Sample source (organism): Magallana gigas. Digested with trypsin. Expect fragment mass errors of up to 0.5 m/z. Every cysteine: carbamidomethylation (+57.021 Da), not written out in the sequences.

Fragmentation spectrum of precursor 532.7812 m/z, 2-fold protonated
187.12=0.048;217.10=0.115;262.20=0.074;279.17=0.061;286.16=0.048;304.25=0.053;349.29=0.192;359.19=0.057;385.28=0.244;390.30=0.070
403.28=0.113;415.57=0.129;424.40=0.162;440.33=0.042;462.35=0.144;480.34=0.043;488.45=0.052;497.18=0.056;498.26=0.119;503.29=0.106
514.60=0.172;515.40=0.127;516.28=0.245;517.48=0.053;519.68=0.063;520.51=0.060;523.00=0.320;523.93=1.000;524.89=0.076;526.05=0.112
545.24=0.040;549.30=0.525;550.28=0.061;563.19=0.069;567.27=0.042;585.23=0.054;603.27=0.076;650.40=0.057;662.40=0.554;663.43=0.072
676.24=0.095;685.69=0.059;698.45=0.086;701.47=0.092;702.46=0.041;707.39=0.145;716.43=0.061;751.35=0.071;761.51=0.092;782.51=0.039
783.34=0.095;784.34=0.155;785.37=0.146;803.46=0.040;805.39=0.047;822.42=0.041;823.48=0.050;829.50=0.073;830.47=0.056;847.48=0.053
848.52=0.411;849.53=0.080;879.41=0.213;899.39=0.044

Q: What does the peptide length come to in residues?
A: 10 residues in total.

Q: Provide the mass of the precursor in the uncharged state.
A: 1063.548 Da = 2 × (m/z − 1.00728).

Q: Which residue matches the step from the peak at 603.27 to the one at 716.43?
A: gap=113.16; residue=leucine or isoleucine (L/I); residue mass=113.08

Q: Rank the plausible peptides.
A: SESVISLSSR (prob. 0.99)

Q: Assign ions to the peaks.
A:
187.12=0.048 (?);217.10=0.115 (b2);262.20=0.074 (y2);279.17=0.061 (?);286.16=0.048 (b3-18);304.25=0.053 (b3);349.29=0.192 (y3);359.19=0.057 (?);385.28=0.244 (b4-18);390.30=0.070 (?)
403.28=0.113 (b4);415.57=0.129 (?);424.40=0.162 (?);440.33=0.042 (?);462.35=0.144 (y4);480.34=0.043 (?);488.45=0.052 (?);497.18=0.056 (?);498.26=0.119 (b5-18);503.29=0.106 (?)
514.60=0.172 (?);515.40=0.127 (?);516.28=0.245 (b5);517.48=0.053 (b5 isotope);519.68=0.063 (?);520.51=0.060 (?);523.00=0.320 (?);523.93=1.000 (prec-18(2+));524.89=0.076 (?);526.05=0.112 (?)
545.24=0.040 (?);549.30=0.525 (y5);550.28=0.061 (y5 isotope);563.19=0.069 (?);567.27=0.042 (?);585.23=0.054 (b6-18);603.27=0.076 (b6);650.40=0.057 (?);662.40=0.554 (y6);663.43=0.072 (y6 isotope)
676.24=0.095 (?);685.69=0.059 (?);698.45=0.086 (b7-18);701.47=0.092 (?);702.46=0.041 (?);707.39=0.145 (?);716.43=0.061 (b7);751.35=0.071 (?);761.51=0.092 (y7);782.51=0.039 (?)
783.34=0.095 (?);784.34=0.155 (?);785.37=0.146 (?);803.46=0.040 (b8);805.39=0.047 (?);822.42=0.041 (?);823.48=0.050 (?);829.50=0.073 (?);830.47=0.056 (?);847.48=0.053 (?)
848.52=0.411 (y8);849.53=0.080 (y8 isotope);879.41=0.213 (?);899.39=0.044 (?)